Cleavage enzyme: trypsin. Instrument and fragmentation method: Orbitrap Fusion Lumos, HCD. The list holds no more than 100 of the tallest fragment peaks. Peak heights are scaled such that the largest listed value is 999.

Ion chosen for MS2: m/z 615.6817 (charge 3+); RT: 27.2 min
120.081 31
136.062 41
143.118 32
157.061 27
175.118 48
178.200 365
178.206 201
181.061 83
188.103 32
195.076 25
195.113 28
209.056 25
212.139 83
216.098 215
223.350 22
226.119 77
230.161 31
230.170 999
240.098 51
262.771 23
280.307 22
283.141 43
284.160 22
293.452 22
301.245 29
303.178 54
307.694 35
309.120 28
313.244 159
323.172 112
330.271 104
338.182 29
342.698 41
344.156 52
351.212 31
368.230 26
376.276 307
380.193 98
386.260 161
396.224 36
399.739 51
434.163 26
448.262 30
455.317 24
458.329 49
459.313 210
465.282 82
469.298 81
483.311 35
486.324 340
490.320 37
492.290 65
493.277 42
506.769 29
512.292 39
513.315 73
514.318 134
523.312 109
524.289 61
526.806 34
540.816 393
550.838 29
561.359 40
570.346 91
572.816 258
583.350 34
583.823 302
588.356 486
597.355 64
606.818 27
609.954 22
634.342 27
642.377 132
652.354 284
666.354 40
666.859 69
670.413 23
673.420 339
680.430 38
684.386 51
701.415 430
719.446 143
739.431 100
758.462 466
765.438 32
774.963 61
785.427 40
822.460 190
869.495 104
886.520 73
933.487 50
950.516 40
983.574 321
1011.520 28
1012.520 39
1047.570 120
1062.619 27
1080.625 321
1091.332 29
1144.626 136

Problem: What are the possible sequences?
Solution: SQQK(tmt)PPQGIEM(ox)K(tmt)
How sure: 0.99

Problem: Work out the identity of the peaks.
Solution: 188.103 -> a2, 216.098 -> b2, 230.170 -> intact tag, 283.141 -> int PQG, 323.172 -> int PPQ, 342.698 -> b4-17^2+, 344.156 -> b3, 351.212 -> b4^2+, 376.276 -> y1, 380.193 -> int PPQG, 396.224 -> int PQGI, 399.739 -> b5^2+, 448.262 -> b6^2+, 459.313 -> y2-64, 492.290 -> y7-64^2+, 493.277 -> int PPQGI, 512.292 -> b7^2+, 523.312 -> y2, 524.289 -> y7^2+, 540.816 -> y8-64^2+, 572.816 -> y8^2+, 588.356 -> y3-64, 634.342 -> y3-18, 652.354 -> y3, 673.420 -> a4, 680.430 -> int QK(tmt)PP, 684.386 -> b4-17, 701.415 -> b4, 758.462 -> y5-64, 765.438 -> y4, 822.460 -> y5, 886.520 -> y6-64, 933.487 -> y6-17, 950.516 -> y6, 983.574 -> y7-64, 1047.570 -> y7, 1080.625 -> y8-64, 1144.626 -> y8

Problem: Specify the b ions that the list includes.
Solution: b2, b3, b4, b5, b6 and b7.

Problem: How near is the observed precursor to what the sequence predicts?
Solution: The error is +0.1 ppm, given a calculated m/z of 615.6817.

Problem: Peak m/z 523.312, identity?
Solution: The annotation at m/z 523.312 is y2, which stands for the last 2 residues (MK), charge 1+.